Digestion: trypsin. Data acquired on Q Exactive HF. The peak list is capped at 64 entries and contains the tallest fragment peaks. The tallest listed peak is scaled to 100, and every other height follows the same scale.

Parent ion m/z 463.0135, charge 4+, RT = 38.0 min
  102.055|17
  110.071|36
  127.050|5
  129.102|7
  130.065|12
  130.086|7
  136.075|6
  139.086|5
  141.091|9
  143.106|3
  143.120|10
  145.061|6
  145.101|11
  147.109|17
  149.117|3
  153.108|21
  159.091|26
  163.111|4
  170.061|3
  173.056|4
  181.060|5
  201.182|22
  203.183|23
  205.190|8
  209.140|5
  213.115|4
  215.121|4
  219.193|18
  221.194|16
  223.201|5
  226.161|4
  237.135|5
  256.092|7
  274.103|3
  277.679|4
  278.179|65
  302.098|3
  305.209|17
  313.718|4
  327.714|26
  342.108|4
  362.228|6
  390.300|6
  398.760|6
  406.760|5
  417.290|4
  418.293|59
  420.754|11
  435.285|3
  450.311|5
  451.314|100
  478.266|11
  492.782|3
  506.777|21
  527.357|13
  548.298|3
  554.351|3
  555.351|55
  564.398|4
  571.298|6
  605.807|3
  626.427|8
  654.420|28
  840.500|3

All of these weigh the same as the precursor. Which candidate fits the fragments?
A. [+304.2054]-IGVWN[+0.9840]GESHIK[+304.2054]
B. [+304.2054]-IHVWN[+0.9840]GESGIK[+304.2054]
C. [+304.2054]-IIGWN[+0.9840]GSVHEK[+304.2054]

Final answer: B, [+304.2054]-IHVWN[+0.9840]GESGIK[+304.2054]. Match counts for b and y ions: 4 for A, 13 for B and 3 for C.

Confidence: very strong, 99%
Marked peaks: imm(E) at 102.055, imm(H) at 110.071, int. SG-H2O at 127.050, int. SG at 145.061, imm(W) at 159.091, int. N[+0.9840]G at 173.056, int. HV-CO at 209.140, y1(2+) at 226.161, int. HV at 237.135, int. GES-H2O at 256.092, int. GES at 274.103, b2(2+) at 278.179, int. N[+0.9840]GE at 302.098, whole tag at 305.209, b3(2+) at 327.714, a1 at 390.300, b1 at 418.293, b4(2+) at 420.754, y1 at 451.314, b5(2+) at 478.266, b6(2+) at 506.777, a2 at 527.357, b2 at 555.351, y2 at 564.398, b7(2+) at 571.298, b8-H2O(2+) at 605.807, a3 at 626.427, b3 at 654.420, b4 at 840.500